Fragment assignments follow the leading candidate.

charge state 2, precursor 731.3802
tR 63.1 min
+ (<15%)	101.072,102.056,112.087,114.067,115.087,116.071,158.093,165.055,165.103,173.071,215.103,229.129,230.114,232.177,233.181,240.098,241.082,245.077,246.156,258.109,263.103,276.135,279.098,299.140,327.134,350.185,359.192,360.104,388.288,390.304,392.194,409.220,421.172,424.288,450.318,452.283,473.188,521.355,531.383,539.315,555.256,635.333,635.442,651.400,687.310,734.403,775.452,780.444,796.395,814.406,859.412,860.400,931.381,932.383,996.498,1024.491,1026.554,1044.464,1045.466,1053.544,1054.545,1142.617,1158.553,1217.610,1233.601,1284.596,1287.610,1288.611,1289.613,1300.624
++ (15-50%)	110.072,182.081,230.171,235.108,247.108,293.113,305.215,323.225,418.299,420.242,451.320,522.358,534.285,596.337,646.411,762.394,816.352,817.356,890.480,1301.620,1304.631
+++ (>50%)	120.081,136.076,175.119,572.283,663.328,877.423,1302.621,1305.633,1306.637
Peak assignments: 102.056 [imm. E], 112.087 [imm. R-17], 136.076 [imm. Y], 158.093 [y1-17], 175.119 [y1], 229.129 [y2-17], 246.156 [y2], 305.215 [intact tag], 360.104 [int(DED)], 390.304 [a1], 392.194 [y3-17], 409.220 [y3], 418.299 [b1], 473.188 [int(IDED)], 531.383 [b2], 555.256 [y4-17], 572.283 [y4], 646.411 [b3], 687.310 [y5], 775.452 [b4], 816.352 [y6], 890.480 [b5], 931.381 [y7], 1044.464 [y8], 1053.544 [b6]
ID: (tmtpro)-LIDEDYYAR
Probability correct: 99%
Other possibilities: n/a
PTMs: a TMTpro tag on the N-terminus
Monoisotopic mass: 1460.7472 Da
Error: -0.9 ppm
Matched intensity: 30%
Cleavages seen: 8 of 8
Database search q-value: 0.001
Protein match: Splicing factor 3B subunit 1 (SF3B1, O75533)
Observed mass: 1460.746 Da
Termini: one end was not made by the enzyme
Order not shown by the fragments: none

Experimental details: Sample details: organism: Homo sapiens; influenza A virus; strain: A549; material: cells; fraction: F13. Protease for the digest: trypsin. Method used for fragmentation: HCD.